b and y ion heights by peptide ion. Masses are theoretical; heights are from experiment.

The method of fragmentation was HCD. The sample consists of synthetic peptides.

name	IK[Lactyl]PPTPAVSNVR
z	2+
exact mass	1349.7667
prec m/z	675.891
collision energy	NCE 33
# m/z (Th)	Int.	label
175.119	0.03	y1
274.187	0.01	y2
314.207	0.13	b2
371.714	0.08	y7²⁺
388.230	0.01	y3
411.260	0.01	b3
422.238	0.02	y8²⁺
470.764	0.04	y9²⁺
475.262	0.02	y4
519.291	1.00	y10²⁺
574.331	0.01	y5
619.349	0.01	y11²⁺
645.368	0.02	y6
742.421	0.17	y7
843.468	0.04	y8
940.521	0.14	y9
1037.574	0.77	y10

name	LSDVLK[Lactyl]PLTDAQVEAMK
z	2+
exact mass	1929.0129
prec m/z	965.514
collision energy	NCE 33
# m/z (Th)	Int.	label
147.113	0.13	y1
201.123	0.08	b2
278.153	0.03	y2
316.150	0.27	b3
349.190	0.05	y3
415.219	0.33	b4
478.233	0.08	y4
528.303	0.06	b5
577.301	0.07	y5
601.808	0.03	y11²⁺
705.360	0.04	y6
728.419	0.04	b6
776.397	0.13	y7
891.424	0.04	y8
992.472	0.08	y9
1105.556	0.05	y10
1202.609	1.00	y11
1402.725	0.08	y12
1515.809	0.06	y13

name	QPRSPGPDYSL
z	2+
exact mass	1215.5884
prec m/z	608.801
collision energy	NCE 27
# m/z (Th)	Int.	label
132.102	0.27	y1
219.134	1.00	y2
382.197	0.15	y3
418.206	0.05	b8²⁺
469.252	0.11	b4
499.738	0.29	b9²⁺
543.254	0.29	b10²⁺
594.277	0.16	y5
623.326	0.11	b6
748.351	0.31	y7
835.383	0.48	y8
991.484	0.05	y9
998.469	0.37	b9
1085.501	0.12	b10

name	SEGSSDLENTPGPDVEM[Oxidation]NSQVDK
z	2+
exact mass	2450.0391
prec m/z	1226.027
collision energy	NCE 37
# m/z (Th)	Int.	label
147.113	0.34	y1
217.082	0.74	b2
262.140	0.77	y2
274.103	0.60	b3
361.135	0.34	b4
361.208	0.53	y3
489.267	0.13	y4
563.194	0.60	b6
576.299	0.53	y5
676.278	0.21	b7
690.342	0.53	y6
716.325	0.17	y13²⁺
805.321	0.17	b8
837.377	0.40	y7
919.364	0.15	b9
966.420	0.45	y8
1020.412	0.15	b10
1065.488	0.23	y9
1277.568	0.36	y11
1334.589	0.19	y12
1431.642	1.00	y13

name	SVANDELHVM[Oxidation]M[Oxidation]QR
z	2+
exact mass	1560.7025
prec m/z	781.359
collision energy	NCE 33
# m/z (Th)	Int.	label
175.119	1.00	y1
187.108	0.63	b2
258.145	0.57	b3
450.213	0.15	y3
597.248	0.43	y4
696.317	0.29	y5
833.376	0.24	y6
866.400	0.20	b8
965.469	0.20	b9

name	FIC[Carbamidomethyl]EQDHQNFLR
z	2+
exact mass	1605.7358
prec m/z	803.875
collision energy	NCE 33
# m/z (Th)	Int.	label
175.119	0.35	y1
261.160	0.27	b2
288.203	0.14	y2
407.720	0.08	y6²⁺
421.190	0.23	b3
435.271	0.12	y3
529.262	0.05	y8²⁺
549.314	0.35	y4
550.233	0.04	b4
586.743	0.02	b9²⁺
593.784	0.09	y9²⁺
673.799	0.88	y10²⁺
677.373	0.48	y5
678.292	0.03	b5
730.341	0.24	y11²⁺
793.319	0.03	b6
814.432	1.00	y6
929.459	0.50	y7
930.377	0.05	b7
1057.517	0.48	y8
1172.479	0.09	b9
1186.560	0.46	y9
1319.547	0.05	b10
1346.591	0.82	y10
1432.631	0.04	b11
1459.675	0.02	y11

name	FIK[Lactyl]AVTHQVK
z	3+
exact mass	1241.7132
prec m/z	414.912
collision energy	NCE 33
# m/z (Th)	Int.	label
147.113	0.52	y1
246.181	0.14	y2
256.153	0.14	y4²⁺
261.160	0.13	b2
306.677	0.12	y5²⁺
356.211	0.06	y6²⁺
374.240	0.31	y3
391.730	0.10	y7²⁺
461.276	0.27	b3
491.788	0.47	y8²⁺
511.299	0.66	y4
532.313	0.09	b4
612.346	0.83	y5
711.415	0.61	y6
782.452	1.00	y7
982.568	0.16	y8

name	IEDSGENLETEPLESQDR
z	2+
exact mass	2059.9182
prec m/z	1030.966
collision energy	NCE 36
# m/z (Th)	Int.	label
175.119	0.29	y1
243.134	0.14	b2
290.146	0.04	y2
358.161	0.08	b3
418.204	0.03	y3
445.193	0.02	b4
502.214	0.02	b5
505.237	0.35	y4
631.257	0.03	b6
634.279	0.10	y5
745.300	0.05	b7
747.363	0.04	y6
844.416	1.00	y7
858.384	0.03	b8
973.458	0.17	y8
1074.506	0.43	y9
1203.549	0.38	y10
1316.633	0.16	y11
1430.676	0.13	y12
1559.718	0.02	y13
1616.740	0.05	y14
1703.772	0.02	y15
1818.799	0.02	y16

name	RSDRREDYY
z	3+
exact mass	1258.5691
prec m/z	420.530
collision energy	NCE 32
# m/z (Th)	Int.	label
182.081	0.71	y1
244.140	0.06	b2
336.188	0.24	b5²⁺
345.145	0.12	y2
359.167	1.00	b3
400.710	0.24	b6²⁺
451.212	0.59	y6²⁺
458.223	0.35	b7²⁺
539.755	0.12	b8²⁺
552.241	0.24	y8²⁺

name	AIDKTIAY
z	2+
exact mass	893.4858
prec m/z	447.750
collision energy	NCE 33
# m/z (Th)	Int.	label
182.081	1.00	y1
185.128	0.20	b2
253.118	0.24	y2
300.155	0.04	b3
357.213	0.05	b7²⁺
366.202	0.02	y3
428.250	0.12	b4
529.298	0.26	b5
595.345	0.05	y5
642.382	0.10	b6
710.372	0.27	y6
713.419	0.06	b7

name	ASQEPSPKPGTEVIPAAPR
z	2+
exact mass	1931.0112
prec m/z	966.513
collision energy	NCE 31
# m/z (Th)	Int.	label
159.076	0.01	b2
175.119	0.04	y1
272.172	0.09	y2
287.135	0.08	b3
343.209	0.03	y3
414.246	0.02	y4
416.178	0.19	b4
511.299	0.48	y5
513.230	0.02	b5
554.311	0.09	y11²⁺
600.262	0.05	b6
618.359	0.04	y12²⁺
624.383	0.07	y6
666.885	0.18	y13²⁺
710.401	0.04	y14²⁺
723.451	0.08	y7
758.928	0.54	y15²⁺
823.449	0.06	y16²⁺
825.410	0.05	b8
852.494	0.04	y8
879.457	0.05	b18²⁺
887.478	0.04	y17²⁺
930.994	0.05	y18²⁺
953.541	0.03	y9
1010.563	0.07	y10
1107.616	1.00	y11
1209.575	0.02	b12
1235.711	0.04	y12
1308.643	0.03	b13
1332.763	0.24	y13
1419.795	0.08	y14
1421.727	0.10	b14
1516.848	0.30	y15
1660.854	0.02	b17